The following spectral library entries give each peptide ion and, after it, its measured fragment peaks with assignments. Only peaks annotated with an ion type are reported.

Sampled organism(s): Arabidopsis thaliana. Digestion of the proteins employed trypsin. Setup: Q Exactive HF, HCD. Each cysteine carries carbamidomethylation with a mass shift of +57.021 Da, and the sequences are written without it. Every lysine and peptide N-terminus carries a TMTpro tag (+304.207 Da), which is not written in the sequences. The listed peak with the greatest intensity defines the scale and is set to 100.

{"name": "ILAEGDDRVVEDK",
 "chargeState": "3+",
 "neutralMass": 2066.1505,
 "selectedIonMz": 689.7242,
 "peaks": {"102.055": [15, "imm. E"],"305.214": [63, "cleaved tag"],"390.303": [33, "a_1+"],"418.299": [72, "b_1+"],"451.320": [100, "y_1+"],"525.319": [29, "y_6++"],"531.383": [34, "b_2+"],"566.348": [20, "y_2+"],"582.831": [62, "y_7++"],"602.419": [18, "b_3+"],"668.854": [13, "y_9++"],"695.392": [18, "y_3+"],"731.463": [21, "b_4+"],"794.459": [17, "y_4+"],"808.926": [29, "b_12++"],"825.435": [14, "y_12++"],"903.510": [33, "b_6+"]}}
Posterior probability: 0.99

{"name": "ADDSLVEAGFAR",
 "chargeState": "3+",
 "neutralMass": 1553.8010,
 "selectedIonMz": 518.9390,
 "peaks": {"102.055": [10, "imm. E"],"112.087": [9, "imm. R-NH3"],"120.081": [12, "imm. F"],"158.093": [15, "y_1-NH3+"],"175.119": [100, "y_1+"],"229.129": [7, "y_2-NH3+"],"376.252": [6, "b_1+"],"450.246": [18, "y_4+"],"491.279": [8, "b_2+"],"513.262": [4, "precursor-NH3+++"],"521.283": [26, "y_5+"],"606.305": [22, "b_3+"],"650.325": [30, "y_6+"],"665.342": [6, "a_4+"],"675.327": [17, "b_4-H2O+"],"693.337": [39, "b_4+"],"749.392": [12, "y_7+"],"778.425": [9, "a_5+"],"788.414": [5, "b_5-H2O+"],"806.420": [20, "b_5+"]}}
Posterior probability: 0.99

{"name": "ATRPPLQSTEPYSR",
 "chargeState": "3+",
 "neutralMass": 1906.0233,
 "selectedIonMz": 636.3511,
 "peaks": {"112.087": [20, "imm. R-NH3"],"136.076": [8, "imm. Y"],"158.093": [16, "y_1-NH3+"],"175.119": [61, "y_1+"],"245.125": [17, "y_2-NH3+"],"262.151": [9, "y_2+"],"305.214": [29, "cleaved tag"],"357.217": [29, "b_4-NH3++"],"376.252": [13, "b_1+"],"505.240": [28, "y_4-NH3+"],"522.267": [100, "y_4+"],"616.374": [42, "b_3-NH3+"],"628.868": [8, "b_9++"],"693.389": [53, "b_10++"],"752.357": [9, "y_6+"],"950.421": [8, "y_8-NH3+"],"967.447": [19, "y_8+"],"1177.583": [16, "y_10+"],"1274.637": [60, "y_11+"]}}
Posterior probability: 0.99

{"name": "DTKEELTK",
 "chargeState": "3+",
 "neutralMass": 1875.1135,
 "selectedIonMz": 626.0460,
 "peaks": {"102.055": [12, "imm. E"],"305.214": [70, "cleaved tag"],"420.242": [48, "b_1+"],"451.320": [100, "y_1+"],"477.300": [14, "b_3++"],"521.291": [10, "b_2+"],"541.821": [10, "b_4++"],"552.369": [36, "y_2+"],"606.343": [24, "b_5++"],"662.887": [10, "b_6++"],"665.453": [22, "y_3+"],"728.948": [17, "y_7++"],"794.499": [13, "y_4+"],"923.538": [12, "y_5+"]}}
Posterior probability: 0.99